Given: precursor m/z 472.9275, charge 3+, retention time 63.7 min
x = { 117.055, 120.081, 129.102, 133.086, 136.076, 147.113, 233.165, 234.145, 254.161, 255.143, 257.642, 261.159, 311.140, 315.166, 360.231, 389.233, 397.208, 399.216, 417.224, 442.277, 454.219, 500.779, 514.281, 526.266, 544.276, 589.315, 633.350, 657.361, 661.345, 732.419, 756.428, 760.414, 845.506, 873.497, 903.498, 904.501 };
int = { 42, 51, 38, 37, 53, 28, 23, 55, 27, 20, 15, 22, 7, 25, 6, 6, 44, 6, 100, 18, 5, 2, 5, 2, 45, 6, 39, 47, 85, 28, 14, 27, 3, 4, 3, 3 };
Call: RPYPFVLFYSK [almost certain]
Modified residues: none
Calculated mass: 1415.7602 Da
Error: +0.4 ppm
Intensity explained: 84%
Cleavages seen: 9 of 10
Organism: Mus musculus
Order taken from the database: R1-P2
Fragment assignments:
147.113,y1
234.145,y2
397.208,y3
544.276,y4
657.361,y5
756.428,y6
903.498,y7
500.779,y8++
254.161,b2
417.224,b3
514.281,b4
257.642,b4++
661.345,b5
760.414,b6
873.497,b7
129.102,y1-H2O
526.266,y4-H2O
399.216,b3-H2O
389.233,a3
633.350,a5
732.419,a6
845.506,a7
233.165,int LF-CO
261.159,int LF
311.140,int FY
360.231,int FVL
120.081,Imm-F
136.076,Imm-Y
904.501,y7 13C

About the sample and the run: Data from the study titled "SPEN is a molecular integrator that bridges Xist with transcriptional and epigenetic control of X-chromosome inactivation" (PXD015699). Species: Mus musculus. Conditions of this sample: material: nuclear extract; extract: GFP-trap immunoprecipitate. The enzyme used for digestion was trypsin. How were the spectra acquired? On Q Exactive HF-X, using HCD.